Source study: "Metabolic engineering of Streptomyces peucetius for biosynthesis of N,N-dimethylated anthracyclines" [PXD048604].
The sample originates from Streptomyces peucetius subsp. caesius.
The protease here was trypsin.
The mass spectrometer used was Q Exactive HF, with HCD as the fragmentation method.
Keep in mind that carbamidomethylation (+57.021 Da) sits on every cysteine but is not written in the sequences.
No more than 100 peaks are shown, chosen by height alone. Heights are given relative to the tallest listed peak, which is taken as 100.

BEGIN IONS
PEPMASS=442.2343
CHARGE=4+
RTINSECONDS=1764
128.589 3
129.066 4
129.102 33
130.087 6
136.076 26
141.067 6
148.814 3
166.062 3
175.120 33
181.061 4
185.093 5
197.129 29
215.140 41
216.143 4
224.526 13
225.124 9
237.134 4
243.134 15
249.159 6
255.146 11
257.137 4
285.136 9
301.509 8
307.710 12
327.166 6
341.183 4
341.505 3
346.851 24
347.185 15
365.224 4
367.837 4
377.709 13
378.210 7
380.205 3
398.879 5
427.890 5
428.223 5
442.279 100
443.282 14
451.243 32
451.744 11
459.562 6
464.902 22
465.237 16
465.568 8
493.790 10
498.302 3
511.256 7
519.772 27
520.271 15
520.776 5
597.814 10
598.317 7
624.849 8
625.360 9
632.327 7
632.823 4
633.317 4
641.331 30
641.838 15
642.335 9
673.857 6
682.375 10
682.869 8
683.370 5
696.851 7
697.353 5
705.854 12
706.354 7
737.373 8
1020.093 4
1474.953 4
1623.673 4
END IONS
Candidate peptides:
1. ELLESGVHFGHQTRR: secure
Calculated monoisotopic mass: 1764.9020 Da; Explained intensity: 48%; Bond coverage: 8 of 14; Protein: Small ribosomal subunit protein uS2 (rpsB, A0ABY6ICF2); Protein positions: 8-22; Protein's organism: Streptomyces peucetius; Precursor neutral mass: 1764.908 Da; Residues whose order the peaks leave open: E1-L2, G6-V7, G10-R14
Labelled peaks: 175.12 [y1+] | 215.14 [a2+] | 216.14 [a2+ M+1] | 225.12 [b2-H2O+] | 237.13 [internal-VH] | 243.13 [b2+] | 285.14 [internal-HF] | 346.85 [y8+++] | 347.19 [y8+++ M+1] | 377.71 [y6++] | 378.21 [y6++ M+1] | 398.88 [y10+++] | 427.89 [y11+++] | 428.22 [y11+++ M+1] | 451.24 [y7++] | 451.74 [y7++ M+1] | 511.26 [y8-NH3++] | 519.77 [y8++] | 520.27 [y8++ M+1] | 520.78 [y8++ M+2] | 597.81 [y10++] | 598.32 [y10++ M+1] | 632.33 [y11-H2O++] | 632.82 [y11-H2O++ M+1] | 641.33 [y11++] | 641.84 [y11++ M+1] | 642.34 [y11++ M+2] | 696.85 [y12-H2O++] | 697.35 [y12-H2O++ M+1] | 705.85 [y12++] | 706.35 [y12++ M+1] | 737.37 [y6-NH3+]